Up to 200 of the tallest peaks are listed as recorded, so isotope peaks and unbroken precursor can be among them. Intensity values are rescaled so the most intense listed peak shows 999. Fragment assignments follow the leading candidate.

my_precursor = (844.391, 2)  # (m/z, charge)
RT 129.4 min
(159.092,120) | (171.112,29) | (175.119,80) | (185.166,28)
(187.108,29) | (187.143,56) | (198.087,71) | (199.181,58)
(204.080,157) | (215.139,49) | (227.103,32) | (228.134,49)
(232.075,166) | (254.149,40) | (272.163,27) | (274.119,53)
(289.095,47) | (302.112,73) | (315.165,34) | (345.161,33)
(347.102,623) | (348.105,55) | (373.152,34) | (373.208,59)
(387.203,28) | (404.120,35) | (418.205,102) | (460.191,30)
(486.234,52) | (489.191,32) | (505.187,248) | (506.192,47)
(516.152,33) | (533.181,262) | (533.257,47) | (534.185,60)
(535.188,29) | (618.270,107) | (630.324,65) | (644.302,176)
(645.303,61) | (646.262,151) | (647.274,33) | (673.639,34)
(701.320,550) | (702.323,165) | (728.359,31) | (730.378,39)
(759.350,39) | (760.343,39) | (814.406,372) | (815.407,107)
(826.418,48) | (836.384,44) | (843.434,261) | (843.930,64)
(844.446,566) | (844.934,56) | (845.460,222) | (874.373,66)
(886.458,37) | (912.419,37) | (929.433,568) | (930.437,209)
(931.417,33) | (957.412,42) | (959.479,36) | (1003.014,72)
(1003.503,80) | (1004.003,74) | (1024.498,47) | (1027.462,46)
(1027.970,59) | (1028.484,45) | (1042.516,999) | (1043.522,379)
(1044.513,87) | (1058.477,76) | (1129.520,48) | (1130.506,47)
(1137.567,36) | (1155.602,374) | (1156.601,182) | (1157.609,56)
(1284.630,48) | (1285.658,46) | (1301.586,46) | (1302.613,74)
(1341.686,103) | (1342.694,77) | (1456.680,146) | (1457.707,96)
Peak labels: 175.119 is y1, 418.205 is y4, 644.302 is y6, 701.320 is y7, 814.406 is y8, 929.433 is y9, 1042.516 is y10, 1155.602 is y11, 1341.686 is y12, 232.075 is b2, 347.102 is b3, 533.181 is b4, 646.262 is b5, 759.350 is b6, 874.373 is b7, 1024.498 is y10-18, 204.080 is a2, 505.187 is a4, 618.270 is a5, 171.112 is int. LG, 227.103 is int. PE, 274.119 is int. DW-28, 302.112 is int. DW, 373.152 is int. ADW, 486.234 is int. ADWI, 159.092 is W immonium, 348.105 is b3 isotope, 506.192 is a4 isotope, 534.185 is b4 isotope, 535.188 is b4 2nd isotope, 645.303 is y6 isotope, 702.323 is y7 isotope, 815.407 is y8 isotope, 930.437 is y9 isotope, 1043.522 is y10 isotope, 1156.601 is y11 isotope, 1157.609 is y11 2nd isotope, 1342.694 is y12 isotope
Rank 1: C[Carbamidomethyl]ADWIIDLGPEGGER
ID confidence: very high
Mods: carbamidomethylation on C1
Calculated mass: 1686.7672 Da
Share of listed intensity explained: 66%
Source protein: UvrABC system protein A (uvrA, O66911)
Position in protein: 876-890
Organism: Aquifex aeolicus
Observed mass: 1686.767 Da
Order not fixed by the main ion series: C1-A2, P10-E11, G12-E14

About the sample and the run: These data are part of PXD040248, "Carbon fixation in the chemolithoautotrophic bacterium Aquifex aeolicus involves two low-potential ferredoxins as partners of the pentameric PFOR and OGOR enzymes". The origin of the sample is Aquifex aeolicus. Sample conditions: strain: VF5; material: cells; medium: SME mineral medium with H2/CO2 and thiosulfate; time: late exponential phase; extract: soluble fraction. The protease used was trypsin. Peptides were fragmented with HCD and the spectra were recorded on Q Exactive.